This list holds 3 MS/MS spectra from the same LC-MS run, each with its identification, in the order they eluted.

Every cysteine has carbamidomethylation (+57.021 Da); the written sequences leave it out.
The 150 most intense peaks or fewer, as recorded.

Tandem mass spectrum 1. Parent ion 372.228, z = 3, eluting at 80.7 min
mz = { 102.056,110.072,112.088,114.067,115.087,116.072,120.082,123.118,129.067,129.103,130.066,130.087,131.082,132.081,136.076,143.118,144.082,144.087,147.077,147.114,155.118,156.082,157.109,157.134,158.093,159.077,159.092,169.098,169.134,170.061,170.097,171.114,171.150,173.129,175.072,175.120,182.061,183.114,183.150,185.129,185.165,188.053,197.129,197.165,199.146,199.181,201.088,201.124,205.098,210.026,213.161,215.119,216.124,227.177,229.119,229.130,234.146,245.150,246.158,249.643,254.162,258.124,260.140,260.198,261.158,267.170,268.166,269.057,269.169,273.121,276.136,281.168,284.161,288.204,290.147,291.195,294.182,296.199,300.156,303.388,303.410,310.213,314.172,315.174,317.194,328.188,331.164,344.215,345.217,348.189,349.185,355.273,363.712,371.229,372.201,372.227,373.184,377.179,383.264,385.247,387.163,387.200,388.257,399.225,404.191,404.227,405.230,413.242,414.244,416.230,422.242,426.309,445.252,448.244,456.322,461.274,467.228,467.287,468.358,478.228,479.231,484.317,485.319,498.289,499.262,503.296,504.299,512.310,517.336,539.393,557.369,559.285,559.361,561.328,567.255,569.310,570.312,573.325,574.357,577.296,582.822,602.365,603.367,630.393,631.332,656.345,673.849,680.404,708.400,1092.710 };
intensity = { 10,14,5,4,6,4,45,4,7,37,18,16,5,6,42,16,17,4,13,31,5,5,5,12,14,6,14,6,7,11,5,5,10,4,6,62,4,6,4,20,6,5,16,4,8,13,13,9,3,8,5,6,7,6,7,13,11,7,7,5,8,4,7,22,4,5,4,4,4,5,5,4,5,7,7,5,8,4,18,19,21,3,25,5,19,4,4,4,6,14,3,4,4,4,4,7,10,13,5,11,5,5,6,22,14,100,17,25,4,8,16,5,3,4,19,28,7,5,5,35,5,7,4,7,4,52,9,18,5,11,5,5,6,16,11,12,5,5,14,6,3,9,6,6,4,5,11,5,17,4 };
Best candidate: IAEVVVVSAAR with an M+1 precursor
Estimated confidence: confident, 99%
Lower-ranked matches: nothing close
Protein match: Acetyl-CoA acetyltransferase 1, isoform A (Acat1, Q9W3N9); Taxon: Drosophila melanogaster; Residues whose order the peaks leave open: I1-A2
Labelled peaks: E immonium = 102.06; R-NH3 immonium = 112.09; y1-H2O = 157.11; a2 = 157.13; y1-NH3 = 158.09; y1 = 175.12; b2 = 185.13; y2-NH3 = 229.13; y2 = 246.16; int. AEV = 300.16; b3 = 314.17; b3 13C = 315.17; y3 = 317.19; int. EVV = 328.19; a4 = 385.25; y4-NH3 = 387.20; int. AEVV = 399.23; y4 = 404.23; y4 13C = 405.23; b4 = 413.24; b4 13C = 414.24; a5 = 484.32; a5 13C = 485.32; y5 = 503.30; y5 13C = 504.30; b5 = 512.31; y6 = 602.37; y6 13C = 603.37

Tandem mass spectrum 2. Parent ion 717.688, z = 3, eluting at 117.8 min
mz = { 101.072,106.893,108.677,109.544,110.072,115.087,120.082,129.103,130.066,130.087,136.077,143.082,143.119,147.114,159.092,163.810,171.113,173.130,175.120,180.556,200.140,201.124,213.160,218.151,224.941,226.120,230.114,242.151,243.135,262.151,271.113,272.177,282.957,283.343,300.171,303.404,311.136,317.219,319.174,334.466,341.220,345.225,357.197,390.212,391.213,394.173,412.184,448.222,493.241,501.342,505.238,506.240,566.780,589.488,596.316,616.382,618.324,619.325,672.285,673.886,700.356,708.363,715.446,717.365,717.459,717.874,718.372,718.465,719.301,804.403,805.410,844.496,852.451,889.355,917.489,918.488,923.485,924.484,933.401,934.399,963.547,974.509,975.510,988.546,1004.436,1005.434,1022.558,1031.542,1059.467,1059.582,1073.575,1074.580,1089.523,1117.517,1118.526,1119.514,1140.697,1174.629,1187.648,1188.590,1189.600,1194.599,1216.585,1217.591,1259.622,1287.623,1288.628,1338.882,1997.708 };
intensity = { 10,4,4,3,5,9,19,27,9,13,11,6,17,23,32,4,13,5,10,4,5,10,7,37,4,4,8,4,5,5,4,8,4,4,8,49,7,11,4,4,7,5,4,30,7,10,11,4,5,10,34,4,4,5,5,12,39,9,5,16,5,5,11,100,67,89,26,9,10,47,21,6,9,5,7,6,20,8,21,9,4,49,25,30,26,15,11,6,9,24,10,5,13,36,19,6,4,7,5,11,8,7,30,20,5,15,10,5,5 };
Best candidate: VASEDSGASTATVGLWIDAGSR with an M+1 precursor
Estimated confidence: confident, 99%
Lower-ranked matches: nothing close
Protein match: Mitochondrial-processing peptidase subunit beta (UQCR-C1, Q9VFF0); Taxon: Drosophila melanogaster; Residues whose order the peaks leave open: V1-A2, S3-A11
Labelled peaks: a2 = 143.12; W immonium = 159.09; b2 = 171.11; y1 = 175.12; y2 = 262.15; y3 = 319.17; y4 = 390.21; y4 13C = 391.21; y5 = 505.24; y5 13C = 506.24; y6 = 618.32; y6 13C = 619.33; y7 = 804.40; y7 13C = 805.41; y8 = 917.49; y8 13C = 918.49; y9 = 974.51; y9 13C = 975.51; b12-H2O = 1059.47; y10 = 1073.58; y10 13C = 1074.58; y11 = 1174.63

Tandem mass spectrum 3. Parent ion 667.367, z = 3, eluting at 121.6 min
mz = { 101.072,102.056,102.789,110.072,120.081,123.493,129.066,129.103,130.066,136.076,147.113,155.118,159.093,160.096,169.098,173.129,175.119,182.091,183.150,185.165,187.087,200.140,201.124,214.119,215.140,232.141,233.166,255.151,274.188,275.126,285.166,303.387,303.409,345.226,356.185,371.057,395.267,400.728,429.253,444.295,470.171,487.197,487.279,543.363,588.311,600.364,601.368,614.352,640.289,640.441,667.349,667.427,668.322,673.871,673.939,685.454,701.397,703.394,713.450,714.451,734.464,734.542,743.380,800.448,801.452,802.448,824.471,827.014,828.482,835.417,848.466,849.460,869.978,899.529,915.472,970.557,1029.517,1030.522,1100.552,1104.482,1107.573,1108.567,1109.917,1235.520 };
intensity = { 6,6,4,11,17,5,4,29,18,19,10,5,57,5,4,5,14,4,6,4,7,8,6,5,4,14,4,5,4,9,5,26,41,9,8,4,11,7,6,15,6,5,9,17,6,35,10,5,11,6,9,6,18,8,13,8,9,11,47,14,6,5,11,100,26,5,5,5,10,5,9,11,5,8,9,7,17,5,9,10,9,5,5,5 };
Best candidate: HHVLLLWANDPCVVIGR with an M+1 precursor
Estimated confidence: confident, 99%
Lower-ranked matches: nothing close
Protein match: LD05679p (Lipt1, Q8SX78); Taxon: Drosophila melanogaster; Residues whose order the peaks leave open: V3-L4
Labelled peaks: H immonium = 110.07; W immonium = 159.09; W immonium 13C = 160.10; y1 = 175.12; y2 = 232.14; b2 = 275.13; y3 = 345.23; b3-H2O = 356.19; y7 2+ = 400.73; y4 = 444.30; int. WAND = 487.20; b4 = 487.28; y5 = 543.36; b5 = 600.36; b5 13C = 601.37; a6 = 685.45; y6 = 703.39; b6 = 713.45; b6 13C = 714.45; y7 = 800.45; y7 13C = 801.45; y7 13C2 = 802.45; b7 = 899.53; y8 = 915.47; b8 = 970.56; y9 = 1029.52; y9 13C = 1030.52; y10 = 1100.55

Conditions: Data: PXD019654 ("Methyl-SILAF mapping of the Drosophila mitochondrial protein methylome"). The sample was taken from Drosophila melanogaster. The digest was prepared with trypsin. The spectra were recorded with HCD fragmentation.